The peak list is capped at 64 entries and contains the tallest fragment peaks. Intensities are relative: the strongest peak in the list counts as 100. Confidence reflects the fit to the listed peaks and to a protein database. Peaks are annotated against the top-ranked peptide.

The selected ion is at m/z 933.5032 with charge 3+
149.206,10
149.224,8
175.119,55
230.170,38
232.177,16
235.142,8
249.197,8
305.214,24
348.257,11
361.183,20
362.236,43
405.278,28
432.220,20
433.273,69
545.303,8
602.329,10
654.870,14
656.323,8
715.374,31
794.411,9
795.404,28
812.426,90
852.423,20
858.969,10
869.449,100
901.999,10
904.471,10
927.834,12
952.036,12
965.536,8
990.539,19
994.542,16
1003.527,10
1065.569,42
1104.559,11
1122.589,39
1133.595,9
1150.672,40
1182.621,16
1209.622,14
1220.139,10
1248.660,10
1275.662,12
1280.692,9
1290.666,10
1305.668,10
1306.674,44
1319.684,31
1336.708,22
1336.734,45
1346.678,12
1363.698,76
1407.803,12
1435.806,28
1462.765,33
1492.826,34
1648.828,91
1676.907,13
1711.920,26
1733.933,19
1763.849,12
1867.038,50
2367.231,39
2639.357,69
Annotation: [(175.119, "y1 +R"), (361.183, "y3 +GE"), (432.220, "y4 +A"), (545.303, "y5 +L"), (602.329, "y6 +G"), (715.374, "y7 +P[+15.9949]"), (812.426, "y8 +P"), (869.449, "y9 +G"), (1065.569, "y11 +PV"), (1122.589, "y12 +G"), (1209.622, "y13 +S"), (1306.674, "y14 +P"), (1363.698, "y15 +G"), (1462.765, "y16 +V"), (1648.828, "y18 +GE"), (1763.849, "y19 +D"), (362.236, "b1 +[+304.2071]-G"), (433.273, "b2 +A"), (1150.672, "b6"), (1336.734, "b8 +GE"), (1435.806, "b9 +V"), (1492.826, "b10 +G"), (1676.907, "b12 +PS"), (1733.933, "b13 +G"), (965.536, "b15^2 +PV"), (794.411, "y8-18"), (795.404, "y8-17"), (852.423, "y9-17"), (1346.678, "y15-17"), (405.278, "a2"), (1407.803, "a9"), (927.834, "p-17^3"), (904.471, "internal P[+15.9949]GK[+304.2071]DGE"), (305.214, "tag ion")]
Plausible peptides:
* [+304.2071]-GAP[+15.9949]GK[+304.2071]DGEVGPSGPVGPP[+15.9949]GLAGER 75%
* none of these 25%

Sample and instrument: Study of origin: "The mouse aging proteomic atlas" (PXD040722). organism=Mus musculus. The peptides come from proteins digested with trypsin. Analysis was carried out on Orbitrap Fusion Lumos.